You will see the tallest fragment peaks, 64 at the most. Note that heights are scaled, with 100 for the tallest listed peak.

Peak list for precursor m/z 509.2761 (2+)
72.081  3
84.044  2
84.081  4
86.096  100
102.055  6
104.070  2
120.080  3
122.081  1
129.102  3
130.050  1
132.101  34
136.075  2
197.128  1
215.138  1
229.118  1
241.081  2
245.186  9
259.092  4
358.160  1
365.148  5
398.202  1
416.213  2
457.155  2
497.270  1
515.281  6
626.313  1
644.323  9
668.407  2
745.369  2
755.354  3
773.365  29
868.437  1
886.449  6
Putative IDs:
  KASEVEEIL, probability 0.99
Precursor mass error: -1.3 ppm
Matched intensity: 91%
Bonds covered: 5 of 8
Observed mass: 1016.538 Da
Ions assigned:
72.081	immonium V
84.044	immonium E-H2O
84.081	immonium K-NH3
86.096	immonium L/I
102.055	immonium E
132.101	y1
229.118	EV internal
241.081	EE-H2O internal
245.186	y2
259.092	EE internal
358.160	EVE internal
398.202	b4-H2O
416.213	b4
497.270	b5-H2O
515.281	b5
626.313	b6-H2O
644.323	b6
745.369	a7
755.354	b7-H2O
773.365	b7
868.437	b8-H2O
886.449	b8

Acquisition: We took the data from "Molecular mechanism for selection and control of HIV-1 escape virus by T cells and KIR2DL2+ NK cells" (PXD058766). The study's record names Homo sapiens and Human immunodeficiency virus 1. The study examines how HLA-C*12:02-restricted CD8+ T cells select an HIV-1 Pol escape mutant (PolV472A) and how KIR2DL2+ NK cells recognise cells infected with it. HLA class I immunopeptidomes were profiled from CD4.221-C*12:02 cells infected with wild-type NL4-3 or the PolV472A mutant virus, each sample split into odd and even HPLC fraction pools. Sample conditions: strain: CD4.221-C*12:02; material: B lymphoblastoid cells; treatment: HIV-1 NL4-3 infection; genotype: virus wild type; time: 3 days post infection; extract: HLA class I peptides (W6/32 immunoprecipitation); fraction: even fraction pool. Protease treatment was omitted before the peptides were measured. Instrument of acquisition: Q Exactive HF.